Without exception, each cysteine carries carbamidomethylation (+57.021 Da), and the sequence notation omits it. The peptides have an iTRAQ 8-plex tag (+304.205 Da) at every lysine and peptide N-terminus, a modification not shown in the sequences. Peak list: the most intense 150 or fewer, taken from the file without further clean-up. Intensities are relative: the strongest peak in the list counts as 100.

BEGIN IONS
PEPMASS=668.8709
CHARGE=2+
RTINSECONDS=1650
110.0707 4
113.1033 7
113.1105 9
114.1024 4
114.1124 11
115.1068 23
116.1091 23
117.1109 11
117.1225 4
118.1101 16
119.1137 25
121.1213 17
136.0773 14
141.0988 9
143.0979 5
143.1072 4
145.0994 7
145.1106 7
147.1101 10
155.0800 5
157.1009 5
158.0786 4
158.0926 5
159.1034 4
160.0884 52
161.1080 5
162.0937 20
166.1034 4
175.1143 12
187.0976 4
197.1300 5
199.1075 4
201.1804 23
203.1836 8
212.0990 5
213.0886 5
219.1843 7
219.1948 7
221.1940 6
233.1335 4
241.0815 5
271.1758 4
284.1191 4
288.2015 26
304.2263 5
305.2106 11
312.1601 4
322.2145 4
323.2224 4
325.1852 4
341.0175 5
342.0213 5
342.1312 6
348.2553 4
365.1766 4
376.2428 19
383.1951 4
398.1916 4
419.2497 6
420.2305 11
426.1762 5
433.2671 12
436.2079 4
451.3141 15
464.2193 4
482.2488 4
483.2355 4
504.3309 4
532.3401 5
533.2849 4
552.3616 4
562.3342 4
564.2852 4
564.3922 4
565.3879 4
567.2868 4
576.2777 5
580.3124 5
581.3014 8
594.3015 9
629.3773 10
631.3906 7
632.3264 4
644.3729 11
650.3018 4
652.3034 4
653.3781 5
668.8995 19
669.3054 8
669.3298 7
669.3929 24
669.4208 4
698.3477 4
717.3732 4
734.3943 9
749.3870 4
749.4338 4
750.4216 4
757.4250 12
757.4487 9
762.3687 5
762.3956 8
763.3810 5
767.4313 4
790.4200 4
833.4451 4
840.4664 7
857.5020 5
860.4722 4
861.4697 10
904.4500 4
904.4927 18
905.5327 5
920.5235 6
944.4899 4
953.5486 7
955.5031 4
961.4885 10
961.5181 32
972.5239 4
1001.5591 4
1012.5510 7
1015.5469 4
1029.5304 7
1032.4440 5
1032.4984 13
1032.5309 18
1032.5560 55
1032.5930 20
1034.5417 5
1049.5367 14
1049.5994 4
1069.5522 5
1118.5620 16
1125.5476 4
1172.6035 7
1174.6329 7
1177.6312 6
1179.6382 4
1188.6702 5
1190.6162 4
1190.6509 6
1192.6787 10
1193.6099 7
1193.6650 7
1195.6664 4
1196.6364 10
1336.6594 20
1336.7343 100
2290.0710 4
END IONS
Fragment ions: 288.2015: y2 +LR | 580.3124: y4 +YE | 904.4927: y7 +PNI | 961.5181: y8 +G | 376.2428: b1 +A | 433.2671: b2 +G | 644.3729: b4 +PN | 757.4487: b5 +I | 920.5235: b6 +Y | 1049.5367: b7 +E | 158.0926: y1-NH3 | 271.1758: y2-NH3 | 790.4200: y6-NH3 | 944.4899: y8-NH3 | 1032.5309: b7-NH3 | 348.2553: a1 | 136.0773: immonium Y | 305.2106: tag ion | 113.1033: reporter ion | 113.1105: reporter ion | 114.1024: reporter ion | 114.1124: reporter ion | 115.1068: reporter ion | 116.1091: reporter ion | 117.1109: reporter ion | 117.1225: reporter ion | 118.1101: reporter ion | 119.1137: reporter ion | 121.1213: reporter ion
Likeliest peptide: AGPNIYELR
P(correct): 98%
Error: -13.5 ppm; Explained intensity: 27%; Protein: Protein NipSnap homolog 1 (Nipsnap1, O55125); Residues: 180-188; Observed mass: 1335.727 Da; Order not shown by the fragments: P3-N4, L8-R9

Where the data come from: The sample was taken from Mus musculus. Sample details: material: cultured fibroblast cells; time: 24 h treatment; medium: DMEM with 10% fetal bovine serum; mixed in run: normal NIH-3T3 and Ras-transformed NIH-3T3 cells treated with vehicle (DMSO), geldanamycin, PU-H71 or pochoxime A. The protein sample was treated with trypsin for digestion. The mass spectrometer used for acquisition was TripleTOF 5600.